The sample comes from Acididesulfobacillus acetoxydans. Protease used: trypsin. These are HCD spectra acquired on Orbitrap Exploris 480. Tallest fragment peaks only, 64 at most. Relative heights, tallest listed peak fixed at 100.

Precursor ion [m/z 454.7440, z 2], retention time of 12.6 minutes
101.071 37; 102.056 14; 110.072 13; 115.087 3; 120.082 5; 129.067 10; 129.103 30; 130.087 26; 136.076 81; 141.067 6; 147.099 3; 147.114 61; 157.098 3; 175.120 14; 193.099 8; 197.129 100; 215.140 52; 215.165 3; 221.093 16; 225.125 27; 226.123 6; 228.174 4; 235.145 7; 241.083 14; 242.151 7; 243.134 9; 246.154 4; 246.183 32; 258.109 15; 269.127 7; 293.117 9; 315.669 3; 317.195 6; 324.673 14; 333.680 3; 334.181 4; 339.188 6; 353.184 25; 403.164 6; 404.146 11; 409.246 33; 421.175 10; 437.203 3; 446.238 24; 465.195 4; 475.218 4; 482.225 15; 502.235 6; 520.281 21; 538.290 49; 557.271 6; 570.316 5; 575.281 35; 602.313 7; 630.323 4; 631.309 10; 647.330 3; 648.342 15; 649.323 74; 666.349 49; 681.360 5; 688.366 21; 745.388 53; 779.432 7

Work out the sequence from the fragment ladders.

The precursor ion (m/z 454.7440, charge 2+) has a neutral mass of 907.473 Da.

The y ladder begins at 19.018 (water plus a proton) and is read from the C-terminus:
y1 147.114: +128.096 = K
y2 246.183: +99.069 = V
y3 409.246: +163.063 = Y
y4 538.290: +129.044 = E
y5 666.349: +128.059 = Q
y6 779.432: +113.083 = L/I
Gap between the last y ion and the whole peptide (MH+): 129.05 = E

Assigned peptide ELQEYVK, theoretical mass 907.465 Da. These steps cannot tell L from I.

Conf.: 99%
Ions assigned:
ion	m/z
Imm-Q	101.071
a1	102.056
y1-H2O	129.103
y1-NH3	130.087
Imm-Y	136.076
y1	147.114
a2	215.140
b2-H2O	225.125
y2-H2O	228.174
int. LQ	242.151
b2	243.134
y2	246.183
int. QE	258.109
int. EY	293.117
y5-H2O++	324.673
y5++	333.680
b3-H2O	353.184
int. QEY-H2O	403.164
y3	409.246
int. QEY	421.175
b4-H2O	482.225
y4-H2O	520.281
y4	538.290
y5-H2O	648.342
y5-NH3	649.323
y5	666.349
y6	779.432